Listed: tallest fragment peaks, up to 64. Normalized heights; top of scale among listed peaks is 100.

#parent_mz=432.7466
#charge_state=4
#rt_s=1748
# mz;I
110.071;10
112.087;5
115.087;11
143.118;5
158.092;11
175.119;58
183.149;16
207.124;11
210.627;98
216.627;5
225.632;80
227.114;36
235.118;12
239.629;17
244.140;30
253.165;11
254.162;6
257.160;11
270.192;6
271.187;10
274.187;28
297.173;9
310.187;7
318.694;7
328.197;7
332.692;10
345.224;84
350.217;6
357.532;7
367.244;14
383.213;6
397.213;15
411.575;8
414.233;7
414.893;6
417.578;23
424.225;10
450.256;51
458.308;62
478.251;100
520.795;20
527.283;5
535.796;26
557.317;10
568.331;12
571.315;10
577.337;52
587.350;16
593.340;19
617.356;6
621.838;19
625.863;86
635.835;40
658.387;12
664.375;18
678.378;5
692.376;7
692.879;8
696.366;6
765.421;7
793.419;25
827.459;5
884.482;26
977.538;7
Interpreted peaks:
m/z 110.071: H immonium
m/z 112.087: R-NH3 immonium
m/z 158.092: y1-NH3
m/z 175.119: y1
m/z 207.124: int(PH-CO)
m/z 227.114: b2-NH3
m/z 235.118: int(PH)
m/z 239.629: b4++
m/z 244.140: b2
m/z 254.162: int(RP)
m/z 257.160: y2-NH3
m/z 270.192: int(LR)
m/z 274.187: y2
m/z 328.197: y3-NH3
m/z 345.224: y3
m/z 357.532: b9+++
m/z 367.244: int(PLR)
m/z 414.233: b7-NH3++
m/z 417.578: y11+++
m/z 424.225: b11+++
m/z 450.256: a4
m/z 458.308: y4
m/z 478.251: b4
m/z 520.795: y9++
m/z 527.283: b9-NH3++
m/z 535.796: b9++
m/z 568.331: y10-H2O++
m/z 571.315: b10++
m/z 577.337: y10++
m/z 587.350: y5
m/z 593.340: int(PLRPE)
m/z 617.356: y11-NH3++
m/z 625.863: y11++
m/z 635.835: b11++
m/z 658.387: y6
m/z 664.375: int(PLRPEA)
m/z 692.376: b12++
m/z 692.879: b12++ M+1
m/z 827.459: b7-NH3
m/z 884.482: y8
First choice: SRPHPLRPEAELAVR
How sure: secure, 99%
Elemental formula: C75H126N26O21 | Error: -1.0 ppm | Explained intensity: 72% | Bonds covered: 11 of 14 | Species: Homo sapiens | Precursor neutral mass: 1726.957 Da | Residues the ladder does not order: S1-R2, P3-H4, P8-E9

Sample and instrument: The sample is from Homo sapiens. Dissociation method: HCD.